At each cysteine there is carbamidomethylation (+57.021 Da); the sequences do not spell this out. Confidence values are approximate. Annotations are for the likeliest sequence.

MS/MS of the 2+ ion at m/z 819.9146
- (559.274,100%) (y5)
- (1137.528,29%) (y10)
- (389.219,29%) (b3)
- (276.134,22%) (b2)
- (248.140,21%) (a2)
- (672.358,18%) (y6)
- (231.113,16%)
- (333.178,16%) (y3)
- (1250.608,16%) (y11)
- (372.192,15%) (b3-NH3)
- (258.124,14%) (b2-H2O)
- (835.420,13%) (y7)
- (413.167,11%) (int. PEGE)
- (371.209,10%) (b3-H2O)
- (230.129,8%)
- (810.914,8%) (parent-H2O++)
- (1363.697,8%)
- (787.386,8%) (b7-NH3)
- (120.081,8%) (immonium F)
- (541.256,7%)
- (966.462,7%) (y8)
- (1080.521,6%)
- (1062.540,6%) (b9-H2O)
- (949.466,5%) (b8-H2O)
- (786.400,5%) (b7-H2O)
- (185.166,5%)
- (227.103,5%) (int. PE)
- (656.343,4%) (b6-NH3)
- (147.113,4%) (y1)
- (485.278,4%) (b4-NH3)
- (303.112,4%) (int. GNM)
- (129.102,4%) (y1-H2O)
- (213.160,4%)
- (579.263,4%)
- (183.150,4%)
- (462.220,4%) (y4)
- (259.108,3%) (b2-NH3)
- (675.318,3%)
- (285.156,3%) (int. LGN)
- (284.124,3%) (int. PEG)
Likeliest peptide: QFLLGNMYLPEGEK
Confidence in the match: 0.99
Competing matches: none
Mods: none | Molecular formula: C75H115N17O22S | Calculated mass: 1637.8123 Da | Error: +1.4 ppm | Intensity explained: 86% | Backbone bonds with an ion: 10 of 13 | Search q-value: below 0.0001 | Measured neutral mass: 1637.815 Da | Order not fixed by the main ion series: Q1-F2, G5-N6, G12-E13

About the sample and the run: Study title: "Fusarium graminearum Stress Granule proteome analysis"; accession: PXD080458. Taxon: Fusarium graminearum. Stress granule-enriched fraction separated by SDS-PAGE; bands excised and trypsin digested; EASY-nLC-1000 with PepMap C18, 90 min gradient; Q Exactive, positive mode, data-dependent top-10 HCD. Experimental condition: extract: stress granule-enriched fraction. The digesting enzyme was trypsin. Run on Q Exactive.